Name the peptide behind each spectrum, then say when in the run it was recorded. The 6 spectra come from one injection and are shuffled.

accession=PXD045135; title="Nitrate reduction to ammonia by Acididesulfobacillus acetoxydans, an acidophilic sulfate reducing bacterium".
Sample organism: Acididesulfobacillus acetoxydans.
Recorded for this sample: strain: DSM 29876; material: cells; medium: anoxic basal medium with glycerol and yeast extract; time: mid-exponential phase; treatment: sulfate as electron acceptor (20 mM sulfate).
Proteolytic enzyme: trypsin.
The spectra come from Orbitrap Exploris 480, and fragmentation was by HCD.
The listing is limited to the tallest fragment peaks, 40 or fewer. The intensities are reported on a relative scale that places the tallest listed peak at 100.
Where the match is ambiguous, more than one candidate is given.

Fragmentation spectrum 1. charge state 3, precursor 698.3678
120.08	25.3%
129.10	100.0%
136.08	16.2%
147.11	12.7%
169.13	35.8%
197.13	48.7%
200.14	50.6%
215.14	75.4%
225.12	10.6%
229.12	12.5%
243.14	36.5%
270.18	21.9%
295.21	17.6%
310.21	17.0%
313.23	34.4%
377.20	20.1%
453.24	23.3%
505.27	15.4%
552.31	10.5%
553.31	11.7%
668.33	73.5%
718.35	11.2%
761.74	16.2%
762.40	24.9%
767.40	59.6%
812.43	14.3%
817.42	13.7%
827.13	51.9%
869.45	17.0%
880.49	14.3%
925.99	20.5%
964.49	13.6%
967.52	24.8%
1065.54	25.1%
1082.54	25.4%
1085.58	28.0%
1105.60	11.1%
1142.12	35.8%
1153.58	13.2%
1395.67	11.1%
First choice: ELIDVKNQADSLVYQTEK (secure)
Assignments:
y_1: 147.11
y_3: 377.20
y_4: 505.27
y_5: 668.33
y_6: 767.40
y_7: 880.49
y_8: 967.52
y_9: 1082.54
y_10: 1153.58
y_12: 1395.67
y_13 2+: 762.40
y_15 2+: 869.45
y_16 2+: 925.99
b_2: 243.14
y_1-H2O: 129.10
b_2-H2O: 225.12
b_4-H2O: 453.24
b_5-H2O: 552.31
a_2: 215.14
internal ID: 229.12
Imm-Y: 136.08
Probably mixed in: AKIPVIAVDRPAEGPIVTFVGRDNEK, 4+, precursor 698.65. Ions: b_2 200.14, b_3 313.23, y_6 718.35, y_7 817.42, y_8 964.49, y_9 1065.54
Eluted at 26.4 min

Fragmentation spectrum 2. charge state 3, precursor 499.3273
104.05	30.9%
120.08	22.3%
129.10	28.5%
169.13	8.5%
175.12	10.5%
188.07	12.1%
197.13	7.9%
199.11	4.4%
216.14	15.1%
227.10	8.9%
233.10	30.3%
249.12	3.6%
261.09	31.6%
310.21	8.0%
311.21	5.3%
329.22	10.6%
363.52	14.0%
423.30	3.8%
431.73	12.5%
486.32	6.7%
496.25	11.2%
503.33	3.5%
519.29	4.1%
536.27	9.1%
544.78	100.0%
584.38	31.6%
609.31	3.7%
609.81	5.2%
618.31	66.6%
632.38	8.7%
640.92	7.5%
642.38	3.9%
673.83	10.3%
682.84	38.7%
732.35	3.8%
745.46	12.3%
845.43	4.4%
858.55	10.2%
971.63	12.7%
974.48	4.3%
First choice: SKIPVLLIEKLSR (secure)
Assignments:
y_1: 175.12
y_4: 503.33
y_5: 632.38
y_6: 745.46
y_7: 858.55
y_8: 971.63
y_8 2+: 486.32
y_10 2+: 584.38
y_11 2+: 640.92
b_2: 216.14
b_3: 329.22
b_2-NH3: 199.11
b_3-H2O: 311.21
internal IPV: 310.21
internal IPVL: 423.30
Eluted at 27.4 min

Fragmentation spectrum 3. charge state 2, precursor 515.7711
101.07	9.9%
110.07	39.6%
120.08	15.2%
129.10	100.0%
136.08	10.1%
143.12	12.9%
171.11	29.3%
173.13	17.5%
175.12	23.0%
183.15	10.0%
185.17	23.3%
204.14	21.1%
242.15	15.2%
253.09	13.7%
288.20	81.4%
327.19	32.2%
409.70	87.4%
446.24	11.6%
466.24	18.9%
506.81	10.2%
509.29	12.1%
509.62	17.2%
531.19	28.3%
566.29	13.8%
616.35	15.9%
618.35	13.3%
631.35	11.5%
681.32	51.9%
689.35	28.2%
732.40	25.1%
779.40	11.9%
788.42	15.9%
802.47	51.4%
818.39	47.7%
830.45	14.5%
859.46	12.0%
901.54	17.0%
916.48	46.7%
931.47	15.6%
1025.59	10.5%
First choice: VLHDYDLR (secure)
Assignments:
y_1: 175.12
y_2: 288.20
y_4: 566.29
y_5: 681.32
y_6: 818.39
y_6 2+: 409.70
y_7: 931.47
y_7 2+: 466.24
a_2: 185.17
internal HDYD: 531.19
Imm-H: 110.07
Imm-Y: 136.08
Eluted at 12.6 min

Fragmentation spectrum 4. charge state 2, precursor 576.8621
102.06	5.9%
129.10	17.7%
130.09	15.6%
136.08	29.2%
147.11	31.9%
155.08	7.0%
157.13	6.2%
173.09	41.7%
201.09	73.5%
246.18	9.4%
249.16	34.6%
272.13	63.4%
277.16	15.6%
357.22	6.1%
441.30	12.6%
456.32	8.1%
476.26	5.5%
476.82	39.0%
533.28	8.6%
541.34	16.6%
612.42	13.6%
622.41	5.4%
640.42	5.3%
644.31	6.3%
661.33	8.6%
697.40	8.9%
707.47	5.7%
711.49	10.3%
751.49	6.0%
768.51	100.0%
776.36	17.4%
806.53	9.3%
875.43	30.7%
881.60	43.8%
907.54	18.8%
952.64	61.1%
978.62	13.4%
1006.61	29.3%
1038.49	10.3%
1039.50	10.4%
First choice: AEALGVRPLVK (secure)
Assignments:
y_1: 147.11
y_2: 246.18
y_4: 456.32
y_5: 612.42
y_6: 711.49
y_7: 768.51
y_8: 881.60
y_8 2+: 441.30
y_9: 952.64
y_9 2+: 476.82
y_10 2+: 541.34
b_2: 201.09
b_3: 272.13
b_7: 697.40
b_9: 907.54
b_10: 1006.61
y_1-H2O: 129.10
y_1-NH3: 130.09
y_7-NH3: 751.49
a_2: 173.09
a_10: 978.62
Imm-E: 102.06
Probably mixed in: IYVDQGPTMK, 2+, precursor 576.30. Ions: b_2 277.16, y_4 476.26, y_5 533.28, y_6 661.33, y_7 776.36, y_8 875.43, y_9 1038.49
Eluted at 14.6 min

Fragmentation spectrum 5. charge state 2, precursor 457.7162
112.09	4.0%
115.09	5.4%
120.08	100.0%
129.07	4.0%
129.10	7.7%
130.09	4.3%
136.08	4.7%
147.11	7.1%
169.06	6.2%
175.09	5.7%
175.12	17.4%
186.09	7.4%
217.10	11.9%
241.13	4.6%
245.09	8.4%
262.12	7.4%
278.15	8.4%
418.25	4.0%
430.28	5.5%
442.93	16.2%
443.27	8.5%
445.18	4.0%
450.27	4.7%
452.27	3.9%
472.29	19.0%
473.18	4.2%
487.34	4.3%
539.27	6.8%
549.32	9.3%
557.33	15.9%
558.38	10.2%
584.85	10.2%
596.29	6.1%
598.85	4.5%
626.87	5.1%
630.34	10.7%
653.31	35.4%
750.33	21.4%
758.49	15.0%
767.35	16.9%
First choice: FNGGGGFMK (secure)
Assignments:
y_1: 147.11
y_2: 278.15
y_5: 539.27
y_6: 596.29
y_7: 653.31
y_8: 767.35
b_2: 262.12
y_1-H2O: 129.10
y_1-NH3: 130.09
y_8-NH3: 750.33
b_2-NH3: 245.09
b_6-NH3: 473.18
Imm-F: 120.08
Eluted at 15.9 min

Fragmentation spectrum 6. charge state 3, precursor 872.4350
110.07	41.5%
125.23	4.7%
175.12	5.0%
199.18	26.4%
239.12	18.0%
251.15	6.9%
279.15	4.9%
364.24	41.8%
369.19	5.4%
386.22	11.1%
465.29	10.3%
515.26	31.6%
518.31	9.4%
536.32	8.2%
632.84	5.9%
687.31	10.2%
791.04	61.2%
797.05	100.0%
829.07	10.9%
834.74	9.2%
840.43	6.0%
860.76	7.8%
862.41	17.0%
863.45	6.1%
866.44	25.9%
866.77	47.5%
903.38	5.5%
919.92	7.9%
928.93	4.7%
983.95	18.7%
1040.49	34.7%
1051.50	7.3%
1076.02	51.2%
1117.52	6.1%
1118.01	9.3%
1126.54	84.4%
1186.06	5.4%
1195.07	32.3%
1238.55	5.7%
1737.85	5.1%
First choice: IIHTALQDESRISTFSEGDEPNR (secure)
Assignments:
y_1: 175.12
y_3: 386.22
y_4: 515.26
y_6: 687.31
y_8: 903.38
y_11: 1238.55
y_15 2+: 862.41
y_16 2+: 919.92
y_17 2+: 983.95
y_18 2+: 1040.49
y_19 2+: 1076.02
y_20 2+: 1126.54
y_21 2+: 1195.07
y_21 3+: 797.05
y_22 3+: 834.74
b_3: 364.24
b_4: 465.29
b_5: 536.32
b_11 2+: 632.84
y_3-NH3: 369.19
y_20-H2O 2+: 1117.52
y_20-NH3 2+: 1118.01
y_21-H2O 2+: 1186.06
b_5-H2O: 518.31
a_2: 199.18
p-H2O 3+: 866.44
p-NH3 3+: 866.77
internal HT: 239.12
internal IH: 251.15
Imm-H: 110.07
Eluted at 21.3 min